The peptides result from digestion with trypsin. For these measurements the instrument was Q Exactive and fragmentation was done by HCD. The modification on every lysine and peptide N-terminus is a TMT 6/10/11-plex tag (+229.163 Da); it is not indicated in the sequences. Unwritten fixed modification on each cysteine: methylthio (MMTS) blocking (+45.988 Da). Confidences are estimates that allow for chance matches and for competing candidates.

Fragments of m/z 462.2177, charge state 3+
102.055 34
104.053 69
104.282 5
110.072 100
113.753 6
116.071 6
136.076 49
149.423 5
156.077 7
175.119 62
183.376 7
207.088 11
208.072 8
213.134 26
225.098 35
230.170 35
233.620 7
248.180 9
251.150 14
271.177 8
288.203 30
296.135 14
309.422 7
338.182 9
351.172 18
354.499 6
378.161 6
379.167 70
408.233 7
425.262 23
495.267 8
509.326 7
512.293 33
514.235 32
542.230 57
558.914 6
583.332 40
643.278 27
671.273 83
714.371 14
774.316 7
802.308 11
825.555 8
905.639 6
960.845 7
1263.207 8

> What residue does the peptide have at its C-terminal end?
Residue: arginine (R).

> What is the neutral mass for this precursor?
Multiplying (m/z − 1.00728) by 3 gives a neutral mass of 1383.631 Da.

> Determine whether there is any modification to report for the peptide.
No reportable modification.

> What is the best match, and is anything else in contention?
CYEMASHLR
Confidence in the match: 99%

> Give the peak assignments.
imm. H 110.072, b_3 671.273, b_1 379.167, imm. M 104.053, y_1 175.119, b_2 542.230, imm. Y 136.076, y_5 583.332, int(SH) 225.098, cleaved tag 230.170, imm. E 102.055, y_4 512.293, a_2 514.235, y_2 288.203, a_3 643.278, y_3 2+ 213.134, y_3 425.262, a_1 351.172, int(HL) 251.150, int(ASH) 296.135, y_6 714.371, b_4 802.308, int(SH-H2O) 207.088, int(SHL) 338.182, y_4-NH3 495.267, y_2-NH3 271.177, a_4 774.316, y_3-NH3 408.233

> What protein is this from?
Profilin (PFN1, G1SER8), residues 92 to 100.

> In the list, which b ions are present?
b1, b2, b3 and b4.

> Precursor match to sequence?
The theoretical value, m/z 462.2173, yields a relative error of +0.9 ppm.

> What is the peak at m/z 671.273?
m/z 671.273 is identified as b_3, representing the first 3 residues (CYE), charge 1+.